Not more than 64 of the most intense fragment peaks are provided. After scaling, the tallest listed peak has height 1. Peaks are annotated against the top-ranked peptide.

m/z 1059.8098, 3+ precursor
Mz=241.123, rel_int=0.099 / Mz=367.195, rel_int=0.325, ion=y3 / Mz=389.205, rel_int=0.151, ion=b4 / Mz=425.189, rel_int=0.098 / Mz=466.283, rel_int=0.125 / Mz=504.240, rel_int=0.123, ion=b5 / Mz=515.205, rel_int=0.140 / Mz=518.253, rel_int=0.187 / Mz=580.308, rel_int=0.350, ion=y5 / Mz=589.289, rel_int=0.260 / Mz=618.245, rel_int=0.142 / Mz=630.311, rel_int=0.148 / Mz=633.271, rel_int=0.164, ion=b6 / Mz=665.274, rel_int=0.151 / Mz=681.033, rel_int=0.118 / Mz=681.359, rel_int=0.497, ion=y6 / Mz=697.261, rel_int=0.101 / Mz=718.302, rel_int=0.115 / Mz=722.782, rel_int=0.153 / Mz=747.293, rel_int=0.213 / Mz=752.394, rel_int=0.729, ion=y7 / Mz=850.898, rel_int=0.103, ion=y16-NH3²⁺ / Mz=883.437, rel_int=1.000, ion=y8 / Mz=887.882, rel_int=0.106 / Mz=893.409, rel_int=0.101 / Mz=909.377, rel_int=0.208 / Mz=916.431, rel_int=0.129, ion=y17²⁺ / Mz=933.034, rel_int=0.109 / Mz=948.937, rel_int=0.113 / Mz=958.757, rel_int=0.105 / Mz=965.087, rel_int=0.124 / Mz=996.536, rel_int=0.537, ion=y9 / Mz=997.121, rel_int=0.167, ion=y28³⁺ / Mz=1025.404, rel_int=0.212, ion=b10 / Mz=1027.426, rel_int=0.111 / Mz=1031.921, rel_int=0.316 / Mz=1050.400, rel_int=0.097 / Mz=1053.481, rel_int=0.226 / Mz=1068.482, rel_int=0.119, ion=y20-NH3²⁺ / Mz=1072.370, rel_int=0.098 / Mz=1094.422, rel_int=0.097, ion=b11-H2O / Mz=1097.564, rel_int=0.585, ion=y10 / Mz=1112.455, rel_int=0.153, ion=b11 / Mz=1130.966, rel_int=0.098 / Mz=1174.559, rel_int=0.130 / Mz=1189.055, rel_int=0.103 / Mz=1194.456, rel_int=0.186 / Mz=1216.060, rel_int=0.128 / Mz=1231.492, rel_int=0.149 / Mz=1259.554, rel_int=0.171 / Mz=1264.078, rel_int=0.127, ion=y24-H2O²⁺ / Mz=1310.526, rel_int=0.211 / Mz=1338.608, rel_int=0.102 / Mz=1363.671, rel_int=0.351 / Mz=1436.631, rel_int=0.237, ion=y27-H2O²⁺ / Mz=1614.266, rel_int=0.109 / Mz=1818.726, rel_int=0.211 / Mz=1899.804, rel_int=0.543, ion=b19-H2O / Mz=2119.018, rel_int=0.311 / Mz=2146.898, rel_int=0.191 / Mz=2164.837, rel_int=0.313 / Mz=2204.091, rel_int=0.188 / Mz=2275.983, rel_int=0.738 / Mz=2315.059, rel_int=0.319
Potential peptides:
1) STVTDEN[+0.9840]GGYSFSNVEAGTYTIMATNVGYK 65%

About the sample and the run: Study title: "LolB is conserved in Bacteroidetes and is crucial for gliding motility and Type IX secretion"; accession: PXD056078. Species: Flavobacterium johnsoniae. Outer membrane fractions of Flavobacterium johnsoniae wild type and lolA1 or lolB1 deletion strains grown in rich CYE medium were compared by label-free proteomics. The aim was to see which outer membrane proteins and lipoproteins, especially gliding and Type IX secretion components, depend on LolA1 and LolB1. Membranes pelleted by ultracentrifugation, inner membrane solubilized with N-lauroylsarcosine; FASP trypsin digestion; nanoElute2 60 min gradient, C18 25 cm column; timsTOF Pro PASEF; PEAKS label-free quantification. Protease: trypsin. The spectra were recorded on timsTOF Pro.